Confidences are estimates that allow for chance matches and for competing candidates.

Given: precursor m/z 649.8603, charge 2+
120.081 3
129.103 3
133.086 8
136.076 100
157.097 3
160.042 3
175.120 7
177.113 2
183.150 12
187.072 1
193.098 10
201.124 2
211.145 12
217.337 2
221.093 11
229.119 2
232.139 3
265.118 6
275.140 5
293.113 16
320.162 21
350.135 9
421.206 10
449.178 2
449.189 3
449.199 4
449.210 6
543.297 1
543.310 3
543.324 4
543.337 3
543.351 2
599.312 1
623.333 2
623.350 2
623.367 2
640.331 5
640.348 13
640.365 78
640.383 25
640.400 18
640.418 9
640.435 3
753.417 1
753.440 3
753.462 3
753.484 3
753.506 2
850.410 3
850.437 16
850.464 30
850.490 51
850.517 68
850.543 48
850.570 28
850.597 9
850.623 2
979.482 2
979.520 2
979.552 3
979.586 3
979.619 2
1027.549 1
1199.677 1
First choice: VGYEPLPPTIGR [almost certain]
Modifications: none
Elemental formula: C60H95N15O17
Monoisotopic mass: 1297.7030 Da
Mass error: +2.3 ppm
Cleavages seen: 8 of 11
Source protein: Mitochondrial carrier homolog 2 (MTCH2, Q9Y6C9)
Position in protein: 30-41
Species: Homo sapiens
Measured neutral mass: 1297.706 Da
Order not fixed by the main ion series: V1-G2, P8-I10
What each peak is: 175.120: y1 | 232.139: y2 | 543.324: y5 | 640.383: y6 | 753.462: y7 | 850.517: y8 | 979.552: y9 | 157.097: b2 | 320.162: b3 | 449.199: b4 | 623.350: y6-NH3 | 129.103: a2 | 421.206: a4 | 350.135: int GYE | 136.076: immonium Y

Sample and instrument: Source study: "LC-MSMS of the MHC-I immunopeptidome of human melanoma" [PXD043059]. Organism: Homo sapiens. Conditions of this sample: extract: MHC class I immunoprecipitated peptides. Sample preparation did not include digestion with a protease. Which instrument? orbitrap.